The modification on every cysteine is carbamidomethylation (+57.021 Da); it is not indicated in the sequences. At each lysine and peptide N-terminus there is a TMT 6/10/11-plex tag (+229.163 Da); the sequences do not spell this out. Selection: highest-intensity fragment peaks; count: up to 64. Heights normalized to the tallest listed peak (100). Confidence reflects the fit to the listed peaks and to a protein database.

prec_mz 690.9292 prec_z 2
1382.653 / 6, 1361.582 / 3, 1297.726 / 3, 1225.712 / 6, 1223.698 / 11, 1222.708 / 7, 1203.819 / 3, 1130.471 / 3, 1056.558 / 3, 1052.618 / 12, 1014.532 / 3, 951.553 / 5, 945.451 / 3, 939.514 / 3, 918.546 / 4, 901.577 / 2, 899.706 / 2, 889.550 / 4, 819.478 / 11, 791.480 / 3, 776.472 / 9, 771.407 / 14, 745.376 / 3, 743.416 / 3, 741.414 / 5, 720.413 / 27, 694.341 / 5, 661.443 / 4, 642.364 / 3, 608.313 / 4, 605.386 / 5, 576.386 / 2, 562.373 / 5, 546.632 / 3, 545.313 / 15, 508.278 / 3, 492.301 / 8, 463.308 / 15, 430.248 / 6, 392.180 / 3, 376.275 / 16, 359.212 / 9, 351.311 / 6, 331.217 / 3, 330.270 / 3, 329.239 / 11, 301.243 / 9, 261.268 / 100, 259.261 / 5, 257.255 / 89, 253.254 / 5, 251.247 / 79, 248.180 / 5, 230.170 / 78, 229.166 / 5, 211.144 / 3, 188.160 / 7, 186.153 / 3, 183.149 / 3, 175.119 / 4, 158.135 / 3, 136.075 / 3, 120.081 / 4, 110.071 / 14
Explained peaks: intact tag 230.17, b4 720.41, y1 376.28, y2 463.31, y7 1052.62, b1 329.24, b5 819.48, a1 301.24, y5 776.47, b2 492.30, b3 605.39, y3 562.37, y4 661.44, b6 918.55, y6 889.55, Y immonium 136.08, int(YID) 392.18, a5 791.48
Shortlist:
#1 VYIDVVSK: 0.99
Modified residues: only the fixed ones; Molecular formula: C59[13C]8H111N11[15N]2O17; Monoisotopic mass: 1379.8430 Da; Precursor mass error: +0.6 ppm; Matched intensity: 32%; Observed mass: 1379.844 Da

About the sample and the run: The sample was obtained from Mytilus galloprovincialis. Sample details: run type: fraction series; material: gills; mixed conditions: control, solvent control (acetone) and TDCPP 10 µg/L at 7 and 28 days; extract: high pH reversed-phase peptide fraction; fraction: fraction 6. Digest: trypsin. MS used: LTQ Orbitrap Elite.